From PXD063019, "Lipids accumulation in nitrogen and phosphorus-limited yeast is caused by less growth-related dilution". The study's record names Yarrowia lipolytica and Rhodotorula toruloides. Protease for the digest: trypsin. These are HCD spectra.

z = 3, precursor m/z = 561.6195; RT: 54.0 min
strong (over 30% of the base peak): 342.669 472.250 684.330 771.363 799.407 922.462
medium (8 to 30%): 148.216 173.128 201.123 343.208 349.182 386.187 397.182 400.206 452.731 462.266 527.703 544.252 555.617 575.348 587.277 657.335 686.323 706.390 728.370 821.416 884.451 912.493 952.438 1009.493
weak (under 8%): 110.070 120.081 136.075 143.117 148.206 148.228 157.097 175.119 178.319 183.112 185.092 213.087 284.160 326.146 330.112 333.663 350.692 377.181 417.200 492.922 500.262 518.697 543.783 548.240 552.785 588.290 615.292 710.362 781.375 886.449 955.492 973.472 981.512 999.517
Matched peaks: y1 +R (175.119) | y3 +PA (343.208) | y4 +E (472.250) | y5 +D (587.277) | y6 +P (684.330) | y6^2+ (342.669) | y7 +S (771.363) | y7^2+ (386.187) | y8 +L (884.451) | y9 +A (955.492) | b3 +STH (326.146) | b4 +A (397.182) | b5 +F (544.252) | b6 +I (657.335) | b7 +A (728.370) | b8 +A (799.407) | b8^2+ (400.206) | b9 +L (912.493) | b10 +S (999.517) | b10^2+ (500.262) | y6-H2O^2+ (333.663) | y7-H2O^2+ (377.181) | y10-NH3 (1009.493) | b7-H2O (710.362) | b10-H2O (981.512) | p-H2O^3+ (555.617) | int(SP-CO) (157.097) | int(LS-CO) (173.128) | int(LS-H2O) (183.112) | int(SP) (185.092) | int(LS) (201.123) | int(PD) (213.087) | imm. H (110.070) | imm. F (120.081)
Candidates:
1) STHAFIAALSPDEPAR, confident
Modifications: none | Elemental formula: C74H115N21O24 | Calculated monoisotopic mass: 1681.8424 Da | Precursor error: -3.4 ppm | Explained intensity: 69% | Backbone bonds with an ion: 12 of 15 | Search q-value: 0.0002 | Measured neutral mass: 1681.837 Da | Order not fixed by the main ion series: S1-H3, P14-A15